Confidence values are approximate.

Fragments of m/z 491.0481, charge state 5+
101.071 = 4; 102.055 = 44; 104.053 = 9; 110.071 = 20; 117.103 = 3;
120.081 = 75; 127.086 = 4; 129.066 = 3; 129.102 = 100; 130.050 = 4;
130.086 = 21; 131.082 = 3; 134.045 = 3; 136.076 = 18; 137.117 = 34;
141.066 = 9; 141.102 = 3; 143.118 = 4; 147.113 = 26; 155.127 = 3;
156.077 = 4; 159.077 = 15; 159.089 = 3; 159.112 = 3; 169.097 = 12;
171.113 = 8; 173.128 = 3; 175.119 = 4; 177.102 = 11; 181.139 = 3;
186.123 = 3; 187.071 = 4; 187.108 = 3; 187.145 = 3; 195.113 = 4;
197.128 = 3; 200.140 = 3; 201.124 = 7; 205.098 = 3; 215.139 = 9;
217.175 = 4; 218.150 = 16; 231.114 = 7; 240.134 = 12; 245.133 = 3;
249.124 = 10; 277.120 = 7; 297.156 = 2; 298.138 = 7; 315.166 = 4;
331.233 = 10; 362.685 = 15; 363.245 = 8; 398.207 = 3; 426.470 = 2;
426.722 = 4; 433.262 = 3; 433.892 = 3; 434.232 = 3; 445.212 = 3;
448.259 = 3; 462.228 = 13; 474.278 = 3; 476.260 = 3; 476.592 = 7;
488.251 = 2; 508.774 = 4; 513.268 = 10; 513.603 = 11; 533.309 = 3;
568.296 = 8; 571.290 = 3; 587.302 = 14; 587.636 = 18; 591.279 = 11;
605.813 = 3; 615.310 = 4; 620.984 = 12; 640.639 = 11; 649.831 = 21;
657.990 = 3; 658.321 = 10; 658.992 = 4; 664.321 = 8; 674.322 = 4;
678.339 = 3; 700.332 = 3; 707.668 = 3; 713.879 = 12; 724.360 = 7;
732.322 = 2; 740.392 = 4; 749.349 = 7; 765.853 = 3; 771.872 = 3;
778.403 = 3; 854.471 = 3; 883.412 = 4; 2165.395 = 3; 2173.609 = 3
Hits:
#1 KGEFETGFEKGGQTREHAMLAK - firm
Mods: none
Theoretical neutral mass: 2450.2012 Da
Matched intensity: 57%
Cleavages seen: 13 of 21
Precursor neutral mass: 2450.204 Da
Order taken from the database: K1-G2, G11-H17, A18-M19
Peak labels:
mz,ion
147.11,y1
218.15,y2
331.23,y3
533.31,y5
649.83,y12 2+
713.88,y13 2+
476.26,y13 3+
778.40,y14 2+
568.30,y15 3+
587.30,y16 3+
620.98,y17 3+
186.12,b2
315.17,b3
462.23,b4
591.28,b5
749.35,b7
707.67,b19 3+
129.10,y1-H2O
130.09,y1-NH3
200.14,y2-H2O
201.12,y2-NH3
169.10,b2-NH3
297.16,b3-H2O
298.14,b3-NH3
445.21,b4-NH3
674.32,b6-H2O
732.32,b7-NH3
101.07,imm Q
102.06,imm E
104.05,imm M
110.07,imm H
120.08,imm F
587.64,y16 3+ isotope

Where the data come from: Species: Homo sapiens. The sample: strain: MCF-7; material: cell lysate; method: SILAC, Q Exactive; silac pair: MCF-7 vs MCF-7 control. Protease for the digest: trypsin. Peptide fragmentation: HCD.